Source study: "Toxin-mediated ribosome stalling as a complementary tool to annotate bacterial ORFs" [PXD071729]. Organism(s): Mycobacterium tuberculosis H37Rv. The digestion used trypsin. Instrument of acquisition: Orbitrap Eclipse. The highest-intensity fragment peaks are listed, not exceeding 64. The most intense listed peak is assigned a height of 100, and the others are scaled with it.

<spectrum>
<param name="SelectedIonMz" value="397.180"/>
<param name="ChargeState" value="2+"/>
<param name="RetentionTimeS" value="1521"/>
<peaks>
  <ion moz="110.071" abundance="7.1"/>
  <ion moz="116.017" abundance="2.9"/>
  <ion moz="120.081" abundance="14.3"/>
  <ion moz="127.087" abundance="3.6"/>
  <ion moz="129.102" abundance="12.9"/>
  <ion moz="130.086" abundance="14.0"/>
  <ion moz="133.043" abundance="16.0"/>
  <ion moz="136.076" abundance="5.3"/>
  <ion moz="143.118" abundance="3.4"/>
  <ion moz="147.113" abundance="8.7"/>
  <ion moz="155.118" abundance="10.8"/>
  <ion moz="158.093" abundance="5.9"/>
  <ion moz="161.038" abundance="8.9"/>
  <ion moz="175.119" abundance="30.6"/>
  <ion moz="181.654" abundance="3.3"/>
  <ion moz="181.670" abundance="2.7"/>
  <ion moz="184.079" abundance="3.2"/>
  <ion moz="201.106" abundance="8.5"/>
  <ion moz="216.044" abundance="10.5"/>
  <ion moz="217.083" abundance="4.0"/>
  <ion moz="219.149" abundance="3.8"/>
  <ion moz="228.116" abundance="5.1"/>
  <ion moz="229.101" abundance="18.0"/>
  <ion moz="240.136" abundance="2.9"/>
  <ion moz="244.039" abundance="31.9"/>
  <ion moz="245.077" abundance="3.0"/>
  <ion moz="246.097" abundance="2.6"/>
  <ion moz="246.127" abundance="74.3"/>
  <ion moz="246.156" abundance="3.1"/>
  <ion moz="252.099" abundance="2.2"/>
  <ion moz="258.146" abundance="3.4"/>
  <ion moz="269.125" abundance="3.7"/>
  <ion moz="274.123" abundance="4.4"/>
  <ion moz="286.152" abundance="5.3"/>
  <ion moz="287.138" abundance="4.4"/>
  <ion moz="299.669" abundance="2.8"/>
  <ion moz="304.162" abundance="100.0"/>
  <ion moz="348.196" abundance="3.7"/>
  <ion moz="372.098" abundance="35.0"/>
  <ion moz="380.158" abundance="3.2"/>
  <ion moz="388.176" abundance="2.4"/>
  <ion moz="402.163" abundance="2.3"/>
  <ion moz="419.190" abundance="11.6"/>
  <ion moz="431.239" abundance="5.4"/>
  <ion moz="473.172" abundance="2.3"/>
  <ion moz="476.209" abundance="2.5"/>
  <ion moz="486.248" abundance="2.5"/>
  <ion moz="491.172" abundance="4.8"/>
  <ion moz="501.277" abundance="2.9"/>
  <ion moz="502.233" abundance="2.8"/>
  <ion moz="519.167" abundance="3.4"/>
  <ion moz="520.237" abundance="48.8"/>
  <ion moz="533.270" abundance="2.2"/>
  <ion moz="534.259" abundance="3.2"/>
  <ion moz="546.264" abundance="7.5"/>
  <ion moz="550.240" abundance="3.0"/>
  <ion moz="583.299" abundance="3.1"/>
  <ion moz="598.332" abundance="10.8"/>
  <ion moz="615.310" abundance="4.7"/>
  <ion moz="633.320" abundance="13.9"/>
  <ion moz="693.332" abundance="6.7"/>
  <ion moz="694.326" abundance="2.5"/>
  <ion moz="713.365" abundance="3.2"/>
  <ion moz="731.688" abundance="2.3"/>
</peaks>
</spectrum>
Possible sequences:
- MAATDER, probability 95%
Modified residues: none | Elemental formula: C30H52N10O13S | Theoretical neutral mass: 792.3436 Da | Explained intensity: 46% | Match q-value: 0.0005 | Residues the ladder does not order: M1-A3
Fragment assignments: 158.093 y1-NH3, 175.119 y1, 217.083 internal TD, 245.077 internal DE, 246.127 a3, 274.123 b3, 286.152 y2-H2O, 287.138 y2-NH3, 304.162 y2, 388.176 prec-H2O^2+, 402.163 y3-NH3, 419.190 y3, 520.237 y4